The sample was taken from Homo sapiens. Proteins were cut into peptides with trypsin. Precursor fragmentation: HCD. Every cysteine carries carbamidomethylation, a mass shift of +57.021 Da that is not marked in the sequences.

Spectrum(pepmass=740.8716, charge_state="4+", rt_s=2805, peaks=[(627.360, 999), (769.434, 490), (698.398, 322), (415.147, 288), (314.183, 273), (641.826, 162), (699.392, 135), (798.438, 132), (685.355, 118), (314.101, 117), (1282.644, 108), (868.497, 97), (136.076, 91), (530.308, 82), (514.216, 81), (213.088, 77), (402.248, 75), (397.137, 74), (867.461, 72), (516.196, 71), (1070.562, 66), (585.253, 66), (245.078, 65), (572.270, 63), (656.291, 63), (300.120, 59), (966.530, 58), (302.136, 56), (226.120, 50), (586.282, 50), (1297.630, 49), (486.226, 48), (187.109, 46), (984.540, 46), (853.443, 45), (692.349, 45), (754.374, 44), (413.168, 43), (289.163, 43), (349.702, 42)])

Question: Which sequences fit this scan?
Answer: VSQQELLSVDESVYTPDSDVAAPQINR, 99%

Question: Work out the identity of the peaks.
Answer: y5 (627.36), y7 (769.43), y6 (698.40), int. PDSD (415.15), y5++ (314.18), y12++ (641.83), b7 (798.44), b6 (685.36), y12 (1282.64), y8 (868.50), Imm-Y (136.08), y4 (530.31), int. PDSDV (514.22), int. PD (213.09), y3 (402.25), b8-H2O (867.46), y10 (1070.56), int. PDSDVA (585.25), int. DE (245.08), b5 (572.27), int. PDS (300.12), b9-H2O (966.53), int. SVD (302.14), int. PQ (226.12), b12-H2O (1297.63), b2 (187.11), b9 (984.54), y13++ (692.35), y2 (289.16), y6++ (349.70)

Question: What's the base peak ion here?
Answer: m/z: 627.360 | Ion: y5 | Description: the last 5 residues (PQINR), charge 1+

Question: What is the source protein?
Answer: DCC-interacting protein 13-beta (APPL2, Q8NEU8), residues 249 to 275.